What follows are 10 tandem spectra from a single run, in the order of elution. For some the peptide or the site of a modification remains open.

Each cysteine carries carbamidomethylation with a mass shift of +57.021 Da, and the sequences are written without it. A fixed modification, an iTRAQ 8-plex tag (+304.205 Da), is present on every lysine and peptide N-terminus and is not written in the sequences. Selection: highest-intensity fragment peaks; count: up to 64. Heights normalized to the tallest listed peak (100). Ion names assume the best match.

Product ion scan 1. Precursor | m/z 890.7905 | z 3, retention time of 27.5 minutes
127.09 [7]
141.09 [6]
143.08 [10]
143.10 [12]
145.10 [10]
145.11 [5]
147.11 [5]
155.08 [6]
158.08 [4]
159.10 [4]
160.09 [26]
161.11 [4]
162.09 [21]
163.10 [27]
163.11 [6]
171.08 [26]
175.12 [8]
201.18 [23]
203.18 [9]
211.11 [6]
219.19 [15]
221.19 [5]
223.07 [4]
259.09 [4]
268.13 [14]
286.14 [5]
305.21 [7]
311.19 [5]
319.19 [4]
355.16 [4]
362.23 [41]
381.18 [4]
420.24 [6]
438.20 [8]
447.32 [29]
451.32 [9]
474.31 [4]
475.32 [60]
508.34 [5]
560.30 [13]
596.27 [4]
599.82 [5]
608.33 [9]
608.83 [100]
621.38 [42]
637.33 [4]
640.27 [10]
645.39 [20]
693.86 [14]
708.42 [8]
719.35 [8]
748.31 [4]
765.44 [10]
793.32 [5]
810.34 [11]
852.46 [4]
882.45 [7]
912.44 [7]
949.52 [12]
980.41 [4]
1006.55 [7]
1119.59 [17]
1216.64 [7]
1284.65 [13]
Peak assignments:
* 451.32 = y_1 +K
* 508.34 = y_2 +G
* 621.38 = y_3 +P(ox)
* 311.19 = y_3++
* 708.42 = y_4 +S
* 765.44 = y_5 +G
* 852.46 = y_6 +S
* 949.52 = y_7 +P
* 1006.55 = y_8 +G
* 1119.59 = y_9 +P(ox)
* 560.30 = y_9++
* 1216.64 = y_10 +P
* 608.83 = y_10++
* 637.33 = y_11++ +G
* 693.86 = y_12++ +P(ox)
* 362.23 = b_1 +G
* 475.32 = b_2 +L
* 645.39 = b_4 +P(ox)G
* 1284.65 = b_11
* 599.82 = y_10-H2O++
* 447.32 = a_2
* 127.09 = internal-GP-CO
* 143.08 = internal-P(ox)G-CO
* 155.08 = internal-GP
* 171.08 = internal-P(ox)G
* 211.11 = internal-PP(ox)
* 268.13 = internal-P(ox)GP
* 355.16 = internal-PP(ox)GS
* 381.18 = internal-P(ox)GPP(ox)
* 438.20 = internal-P(ox)GPP(ox)G
* 305.21 = whole tag
Sequence: GLP(ox)GPP(ox)GSNGNP(ox)GPP(ox)GPSGSP(ox)GK 70%

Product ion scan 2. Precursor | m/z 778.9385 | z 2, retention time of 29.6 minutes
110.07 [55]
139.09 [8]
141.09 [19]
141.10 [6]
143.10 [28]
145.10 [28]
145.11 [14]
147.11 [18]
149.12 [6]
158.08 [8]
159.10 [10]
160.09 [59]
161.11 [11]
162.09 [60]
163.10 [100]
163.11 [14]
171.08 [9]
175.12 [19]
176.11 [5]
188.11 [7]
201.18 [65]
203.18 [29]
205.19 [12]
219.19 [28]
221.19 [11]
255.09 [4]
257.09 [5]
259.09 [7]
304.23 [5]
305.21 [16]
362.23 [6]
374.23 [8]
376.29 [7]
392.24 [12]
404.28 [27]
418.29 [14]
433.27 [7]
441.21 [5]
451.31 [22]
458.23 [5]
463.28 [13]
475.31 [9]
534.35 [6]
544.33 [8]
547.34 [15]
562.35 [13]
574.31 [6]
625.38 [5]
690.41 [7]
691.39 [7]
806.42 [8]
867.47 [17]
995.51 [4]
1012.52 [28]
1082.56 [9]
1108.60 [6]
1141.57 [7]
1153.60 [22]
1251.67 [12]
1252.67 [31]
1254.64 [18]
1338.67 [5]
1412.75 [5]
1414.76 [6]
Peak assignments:
* 175.12 = y_1 +R
* 458.23 = y_4 +GPE
* 867.47 = y_8
* 995.51 = y_9 +Q
* 1082.56 = y_10 +S
* 1153.60 = y_11 +A
* 404.28 = b_1 +V
* 475.31 = b_2 +A
* 562.35 = b_3 +S
* 690.41 = b_4 +Q
* 441.21 = y_4-NH3
* 376.29 = a_1
* 534.35 = a_3
Sequence: VASQPALQGPER 85%
Monoisotopic mass: 1555.8625 Da
Cleavages seen: 6 of 11
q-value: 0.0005
Taxon: Homo sapiens
Termini: one end was not made by the enzyme

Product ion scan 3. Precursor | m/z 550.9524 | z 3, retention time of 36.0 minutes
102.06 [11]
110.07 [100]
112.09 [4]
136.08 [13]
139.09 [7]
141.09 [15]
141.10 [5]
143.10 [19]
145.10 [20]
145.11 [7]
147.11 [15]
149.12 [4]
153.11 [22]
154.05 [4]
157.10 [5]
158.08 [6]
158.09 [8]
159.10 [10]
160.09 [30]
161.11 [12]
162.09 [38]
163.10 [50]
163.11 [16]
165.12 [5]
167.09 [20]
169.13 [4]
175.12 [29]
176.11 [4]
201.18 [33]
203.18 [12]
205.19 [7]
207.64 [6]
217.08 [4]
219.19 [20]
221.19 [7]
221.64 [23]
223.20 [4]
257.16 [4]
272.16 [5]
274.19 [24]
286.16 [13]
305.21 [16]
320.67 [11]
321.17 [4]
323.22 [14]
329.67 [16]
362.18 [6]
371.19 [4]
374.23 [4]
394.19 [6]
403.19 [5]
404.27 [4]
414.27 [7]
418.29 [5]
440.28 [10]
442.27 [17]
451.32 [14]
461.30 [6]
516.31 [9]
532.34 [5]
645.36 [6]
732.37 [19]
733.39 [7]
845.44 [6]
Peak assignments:
* 175.12 = y_1 +R
* 274.19 = y_2 +V
* 516.31 = y_4 +LE
* 645.36 = y_5 +E
* 442.27 = b_1 +H
* 221.64 = b_1++
* 286.16 = b_2++ +E
* 329.67 = b_3++ +S
* 403.19 = b_4++ +M(ox)
* 158.09 = y_1-NH3
* 257.16 = y_2-NH3
* 320.67 = b_3-H2O++
* 394.19 = b_4-H2O++
* 414.27 = a_1
* 102.06 = imm(E)
* 110.07 = imm(H)
* 112.09 = imm(R-NH3)
* 305.21 = whole tag
Sequence: HESM(ox)ISELEVR isolated at M+1 99%
Monoisotopic mass: 1648.8397 Da
Cleavages seen: 8 of 10
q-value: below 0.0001
Taxon: Homo sapiens

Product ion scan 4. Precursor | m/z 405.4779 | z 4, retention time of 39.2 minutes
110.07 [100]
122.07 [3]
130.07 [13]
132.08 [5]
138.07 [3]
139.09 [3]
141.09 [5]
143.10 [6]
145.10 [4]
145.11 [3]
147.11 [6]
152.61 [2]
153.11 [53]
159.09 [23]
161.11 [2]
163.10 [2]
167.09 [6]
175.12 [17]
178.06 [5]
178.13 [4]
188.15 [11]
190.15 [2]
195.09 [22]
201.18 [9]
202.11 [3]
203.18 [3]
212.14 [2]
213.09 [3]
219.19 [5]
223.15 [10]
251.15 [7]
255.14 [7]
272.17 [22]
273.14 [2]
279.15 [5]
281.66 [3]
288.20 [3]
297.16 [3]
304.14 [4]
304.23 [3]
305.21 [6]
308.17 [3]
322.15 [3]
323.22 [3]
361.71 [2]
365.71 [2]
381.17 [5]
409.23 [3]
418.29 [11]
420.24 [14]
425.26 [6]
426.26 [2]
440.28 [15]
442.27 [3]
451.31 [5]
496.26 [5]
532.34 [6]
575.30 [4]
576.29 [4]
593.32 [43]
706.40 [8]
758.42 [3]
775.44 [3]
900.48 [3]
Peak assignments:
* 175.12 = y_1 +R
* 272.17 = y_2 +P
* 409.23 = y_3 +H
* 496.26 = y_4 +S
* 593.32 = y_5 +P
* 297.16 = y_5++
* 706.40 = y_6 +I
* 900.48 = y_8 +GH
* 418.29 = b_1 +L
* 532.34 = b_2 +N
* 775.44 = b_4 +WG
* 255.14 = y_2-NH3
* 575.30 = y_5-H2O
* 576.29 = y_5-NH3
* 758.42 = b_4-NH3
* 167.09 = internal-GH-CO
* 195.09 = internal-GH
* 223.15 = internal-HI-CO
* 251.15 = internal-HI
* 304.14 = internal-PSH-H2O
* 308.17 = internal-GHI
* 322.15 = internal-PSH
* 381.17 = internal-WGH
* 110.07 = imm(H)
* 159.09 = imm(W)
Sequence: LNWGHIPSHPR isolated at M+1 99%
Monoisotopic mass: 1616.8842 Da
Cleavages seen: 10 of 10
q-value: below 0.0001
Taxon: Homo sapiens

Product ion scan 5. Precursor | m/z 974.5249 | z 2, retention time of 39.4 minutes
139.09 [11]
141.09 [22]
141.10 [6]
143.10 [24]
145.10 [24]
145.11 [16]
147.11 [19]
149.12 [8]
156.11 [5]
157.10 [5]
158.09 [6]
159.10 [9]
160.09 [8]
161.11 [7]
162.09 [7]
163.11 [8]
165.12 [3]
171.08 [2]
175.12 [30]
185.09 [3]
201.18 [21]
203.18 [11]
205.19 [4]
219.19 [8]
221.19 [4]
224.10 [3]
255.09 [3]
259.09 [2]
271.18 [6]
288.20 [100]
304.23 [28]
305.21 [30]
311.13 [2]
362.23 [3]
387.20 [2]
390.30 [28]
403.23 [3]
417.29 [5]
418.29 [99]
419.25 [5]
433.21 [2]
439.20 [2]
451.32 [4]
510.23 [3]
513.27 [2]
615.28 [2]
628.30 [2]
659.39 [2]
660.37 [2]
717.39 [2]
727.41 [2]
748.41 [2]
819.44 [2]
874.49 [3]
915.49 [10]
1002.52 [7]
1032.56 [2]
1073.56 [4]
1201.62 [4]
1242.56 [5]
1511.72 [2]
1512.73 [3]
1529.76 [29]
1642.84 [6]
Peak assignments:
* 175.12 = y_1 +R
* 288.20 = y_2 +I
* 403.23 = y_3 +D
* 660.37 = y_6 +SAV
* 717.39 = y_7 +G
* 915.49 = y_9 +PT
* 1002.52 = y_10 +S
* 1073.56 = y_11 +A
* 1201.62 = y_13 +GA
* 1529.76 = y_17
* 418.29 = b_1 +L
* 874.49 = b_7
* 1032.56 = b_9 +AS
* 158.09 = y_1-NH3
* 271.18 = y_2-NH3
* 1512.73 = y_17-NH3
* 390.30 = a_1
* 157.10 = internal-PS-CO
* 185.09 = internal-PS
* 513.27 = internal-PTGSAV
Sequence: LPSGSGAASPTGSAVDIR isolated at M+1 99%
Monoisotopic mass: 1946.0376 Da
Cleavages seen: 10 of 17
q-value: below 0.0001
Taxon: Homo sapiens

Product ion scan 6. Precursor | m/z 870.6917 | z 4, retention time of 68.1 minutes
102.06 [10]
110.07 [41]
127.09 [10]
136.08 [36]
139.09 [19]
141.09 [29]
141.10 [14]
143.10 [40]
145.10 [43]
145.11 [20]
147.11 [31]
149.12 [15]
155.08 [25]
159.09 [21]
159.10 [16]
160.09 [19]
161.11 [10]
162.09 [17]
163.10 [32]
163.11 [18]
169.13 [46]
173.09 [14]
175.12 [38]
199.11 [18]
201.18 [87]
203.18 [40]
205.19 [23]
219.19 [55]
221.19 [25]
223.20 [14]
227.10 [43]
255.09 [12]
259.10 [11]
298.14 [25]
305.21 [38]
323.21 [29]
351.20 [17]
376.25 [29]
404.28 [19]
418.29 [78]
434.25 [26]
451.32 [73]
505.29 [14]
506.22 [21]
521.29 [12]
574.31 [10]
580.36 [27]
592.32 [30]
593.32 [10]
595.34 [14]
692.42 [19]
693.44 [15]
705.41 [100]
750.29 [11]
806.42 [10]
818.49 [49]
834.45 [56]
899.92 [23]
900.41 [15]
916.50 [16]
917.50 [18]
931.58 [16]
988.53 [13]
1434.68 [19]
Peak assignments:
* 175.12 = y_1 +R
* 506.22 = y_4 +SED
* 750.29 = y_6 +ED
* 899.92 = y_12++
* 418.29 = b_1 +I
* 705.41 = b_4 +TAD
* 818.49 = b_5 +L
* 931.58 = b_6 +L
* 102.06 = imm(E)
* 136.08 = imm(Y)
Sequence: ITADLLSNGIDVYPQKEFDEDSEDR isolated at M+2 85%
Monoisotopic mass: 3476.7408 Da
Cleavages seen: 8 of 24
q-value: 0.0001
Taxon: Homo sapiens

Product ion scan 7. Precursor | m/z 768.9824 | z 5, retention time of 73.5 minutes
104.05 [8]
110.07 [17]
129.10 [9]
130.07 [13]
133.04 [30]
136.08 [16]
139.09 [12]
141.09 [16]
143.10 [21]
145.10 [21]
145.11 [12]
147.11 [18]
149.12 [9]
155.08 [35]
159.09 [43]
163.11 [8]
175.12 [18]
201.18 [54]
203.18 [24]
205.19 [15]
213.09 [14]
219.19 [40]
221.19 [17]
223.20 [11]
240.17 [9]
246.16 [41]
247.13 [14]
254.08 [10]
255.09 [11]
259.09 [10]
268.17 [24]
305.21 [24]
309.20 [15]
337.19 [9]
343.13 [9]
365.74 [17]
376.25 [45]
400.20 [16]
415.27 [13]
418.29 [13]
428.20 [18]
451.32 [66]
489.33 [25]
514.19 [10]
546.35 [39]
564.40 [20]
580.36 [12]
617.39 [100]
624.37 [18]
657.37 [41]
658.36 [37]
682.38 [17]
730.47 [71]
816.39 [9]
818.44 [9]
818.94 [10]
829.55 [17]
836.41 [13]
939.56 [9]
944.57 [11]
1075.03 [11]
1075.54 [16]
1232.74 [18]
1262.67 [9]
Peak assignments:
* 175.12 = y_1 +R
* 246.16 = y_2 +A
* 657.37 = y_6
* 624.37 = y_9++ +ASK
* 818.44 = y_12++ +SWD
* 1075.03 = y_16++
* 376.25 = b_1 +A
* 489.33 = b_2 +L
* 546.35 = b_3 +G
* 617.39 = b_4 +A
* 730.47 = b_5 +L
* 829.55 = b_6 +V
* 944.57 = b_7 +D
* 1262.67 = b_10 +SCA
* 268.17 = internal-PGL
* 428.20 = internal-PGLC
* 514.19 = internal-PDWD
* 133.04 = imm(C(cam))
* 159.09 = imm(W)
* 818.94 = y_12++ M+1
* 1075.54 = y_16++ M+1
Sequence: ALGALVDSCAPGLCPDWDSWDASKPVTNAR isolated at M+3 70% / ALGALVDSCAPGLCPDWDSWDASKPVTN(deam)AR isolated at M+2 20%
The extra dalton could be deamidation or an isotope peak.
Taxon: Homo sapiens

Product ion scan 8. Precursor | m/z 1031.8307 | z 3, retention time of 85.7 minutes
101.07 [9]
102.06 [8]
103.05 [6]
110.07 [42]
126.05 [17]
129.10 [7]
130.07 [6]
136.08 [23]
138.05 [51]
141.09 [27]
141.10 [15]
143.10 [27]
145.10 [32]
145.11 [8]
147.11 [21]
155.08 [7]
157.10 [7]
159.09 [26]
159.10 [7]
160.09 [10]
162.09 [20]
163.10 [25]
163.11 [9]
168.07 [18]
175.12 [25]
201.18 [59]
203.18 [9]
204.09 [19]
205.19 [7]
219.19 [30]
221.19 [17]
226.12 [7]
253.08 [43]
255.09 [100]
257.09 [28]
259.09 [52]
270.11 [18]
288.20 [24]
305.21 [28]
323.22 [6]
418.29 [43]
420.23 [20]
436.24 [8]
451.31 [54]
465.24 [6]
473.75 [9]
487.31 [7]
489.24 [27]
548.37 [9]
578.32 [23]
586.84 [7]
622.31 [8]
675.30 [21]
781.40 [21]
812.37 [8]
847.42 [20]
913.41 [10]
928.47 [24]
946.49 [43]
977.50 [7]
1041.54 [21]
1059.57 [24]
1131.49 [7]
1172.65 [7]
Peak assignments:
* 175.12 = y_1 +R
* 489.24 = y_4 +AQD
* 675.30 = y_6 +AD
* 812.37 = y_7 +H
* 913.41 = y_8 +T
* 1131.49 = y_10 +SM
* 418.29 = b_1 +L
* 578.32 = b_2 +C
* 847.42 = b_5 +PGD
* 946.49 = b_6 +V
* 1059.57 = b_7 +I
* 1172.65 = b_8 +L
* 928.47 = b_6-H2O
* 270.11 = internal-PGD
* 101.07 = imm(Q)
* 102.06 = imm(E)
* 110.07 = imm(H)
* 305.21 = whole tag
Sequence: LCPGDVILAIDGFGTESMTHADAQDR 90%
Monoisotopic mass: 3092.4850 Da
Cleavages seen: 12 of 25
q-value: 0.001
Taxon: Homo sapiens
Termini: one end was not made by the enzyme

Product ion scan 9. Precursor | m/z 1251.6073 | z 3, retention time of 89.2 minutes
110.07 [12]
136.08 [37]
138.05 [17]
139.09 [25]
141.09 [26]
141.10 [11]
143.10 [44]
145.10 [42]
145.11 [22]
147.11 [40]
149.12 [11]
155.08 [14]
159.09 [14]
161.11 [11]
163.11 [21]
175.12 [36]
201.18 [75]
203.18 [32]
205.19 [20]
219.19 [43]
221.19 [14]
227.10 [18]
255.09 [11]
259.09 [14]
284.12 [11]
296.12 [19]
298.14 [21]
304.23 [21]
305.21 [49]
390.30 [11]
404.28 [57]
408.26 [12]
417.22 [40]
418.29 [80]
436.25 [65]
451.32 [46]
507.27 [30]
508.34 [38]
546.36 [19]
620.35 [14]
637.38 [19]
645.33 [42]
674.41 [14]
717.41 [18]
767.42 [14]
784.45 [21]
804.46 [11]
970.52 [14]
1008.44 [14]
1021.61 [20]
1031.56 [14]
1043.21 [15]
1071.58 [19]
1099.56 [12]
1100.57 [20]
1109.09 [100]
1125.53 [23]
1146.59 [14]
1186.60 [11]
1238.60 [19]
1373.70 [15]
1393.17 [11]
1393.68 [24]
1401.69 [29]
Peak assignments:
* 451.32 = y_1 +K
* 508.34 = y_2 +G
* 637.38 = y_3 +E
* 784.45 = y_4 +F
* 970.52 = y_5 +W
* 1099.56 = y_6 +E
* 507.27 = b_2 +SD
* 620.35 = b_3 +L
* 767.42 = b_4 +F
* 1125.53 = b_7 +QDD
* 1238.60 = b_8 +L
* 1401.69 = b_9 +Y
* 136.08 = imm(Y)
* 159.09 = imm(W)
* 305.21 = whole tag
* 1100.57 = y_6 M+1
Sequence: SDLFQDDLYPDTAGPEAALEAEEWFEGK isolated at M+1 90%
Monoisotopic mass: 3750.8038 Da
Cleavages seen: 12 of 27
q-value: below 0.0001
Taxon: Homo sapiens

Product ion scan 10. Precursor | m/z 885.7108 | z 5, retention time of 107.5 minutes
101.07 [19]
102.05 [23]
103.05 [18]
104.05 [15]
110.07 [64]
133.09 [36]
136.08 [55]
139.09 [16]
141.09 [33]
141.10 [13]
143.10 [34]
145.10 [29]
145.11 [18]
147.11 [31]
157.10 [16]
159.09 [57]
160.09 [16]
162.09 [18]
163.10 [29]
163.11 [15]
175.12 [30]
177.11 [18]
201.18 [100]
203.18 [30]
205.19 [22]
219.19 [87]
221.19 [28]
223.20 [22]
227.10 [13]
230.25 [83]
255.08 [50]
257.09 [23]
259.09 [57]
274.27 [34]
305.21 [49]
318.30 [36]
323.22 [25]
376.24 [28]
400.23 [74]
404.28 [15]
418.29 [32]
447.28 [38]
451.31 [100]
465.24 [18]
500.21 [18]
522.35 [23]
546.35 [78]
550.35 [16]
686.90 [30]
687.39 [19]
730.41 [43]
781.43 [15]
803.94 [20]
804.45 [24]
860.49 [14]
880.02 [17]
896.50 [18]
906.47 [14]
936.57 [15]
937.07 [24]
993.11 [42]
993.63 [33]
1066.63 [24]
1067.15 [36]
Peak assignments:
* 175.12 = y_1 +R
* 400.23 = y_4 +PGA
* 550.35 = y_8++
* 686.90 = y_11++ +GSE
* 730.41 = y_12++ +S
* 803.94 = y_13++ +F
* 860.49 = y_14++ +L
* 376.24 = b_1 +A
* 447.28 = b_2 +A
* 546.35 = b_3 +V
* 880.02 = b_11++
* 936.57 = b_12++ +L
* 993.11 = b_13++ +L
* 1066.63 = b_14++ +F
* 500.21 = internal-PSWE
* 102.05 = imm(E)
* 159.09 = imm(W)
* 305.21 = whole tag
* 804.45 = y_13++ M+1
* 937.07 = b_12++ M+1
Sequence: AAVPIVNLKDELLFPSWEALFSGSEGPLKPGAR isolated at M+3 90%
Monoisotopic mass: 4420.4927 Da
Cleavages seen: 14 of 32
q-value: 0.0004
Taxon: Homo sapiens

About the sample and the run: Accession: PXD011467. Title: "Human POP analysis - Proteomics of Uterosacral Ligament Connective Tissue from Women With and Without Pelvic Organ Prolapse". Species: Homo sapiens. Sample conditions: material: uterosacral ligament connective tissue. The digesting enzyme was trypsin. Acquired on Q Exactive.